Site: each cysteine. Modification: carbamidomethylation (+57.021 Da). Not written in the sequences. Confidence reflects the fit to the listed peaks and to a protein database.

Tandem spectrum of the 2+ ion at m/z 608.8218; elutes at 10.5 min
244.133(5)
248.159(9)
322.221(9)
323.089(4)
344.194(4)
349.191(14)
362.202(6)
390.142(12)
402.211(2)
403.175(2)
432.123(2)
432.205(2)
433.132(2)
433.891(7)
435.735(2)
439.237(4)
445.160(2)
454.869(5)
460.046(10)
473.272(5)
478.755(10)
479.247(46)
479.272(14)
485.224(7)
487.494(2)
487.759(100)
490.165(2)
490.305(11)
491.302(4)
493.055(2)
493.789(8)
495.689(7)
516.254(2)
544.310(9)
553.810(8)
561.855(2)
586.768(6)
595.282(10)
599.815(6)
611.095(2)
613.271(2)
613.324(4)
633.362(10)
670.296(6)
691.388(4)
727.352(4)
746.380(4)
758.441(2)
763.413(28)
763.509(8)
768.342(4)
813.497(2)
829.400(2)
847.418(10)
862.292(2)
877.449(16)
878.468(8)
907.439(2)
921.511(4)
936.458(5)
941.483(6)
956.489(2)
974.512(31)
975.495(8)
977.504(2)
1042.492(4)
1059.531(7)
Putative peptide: ELPNCLKNTK, 99%
Modifications: only the fixed ones
Molecular formula: C51H89N15O17S
Mass error: +0.7 ppm
Cleavages seen: 7 of 9
From protein: Protein S100 (JEQ12_000892, A0A836D6Y9)
Protein positions: 40-49
Organism: Ovis aries
Precursor neutral mass: 1215.629 Da
Fragment ions: y2+ 248.16 | y3-H2O+ 344.19 | y3+ 362.20 | y7++ 439.24 | y4-NH3+ 473.27 | y8-H2O++ 478.76 | y8-NH3++ 479.25 | y8++ 487.76 | y4+ 490.31 | y9++ 544.31 | p-H2O++ 599.82 | b6+ 727.35 | y6-NH3+ 746.38 | y6+ 763.41 | y7+ 877.45 | y8-H2O+ 956.49 | y8+ 974.51

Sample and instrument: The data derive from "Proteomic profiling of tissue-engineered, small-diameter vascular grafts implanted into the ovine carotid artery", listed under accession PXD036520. Sample: Ovis aries. The digesting enzyme was trypsin. Run on timsTOF Pro.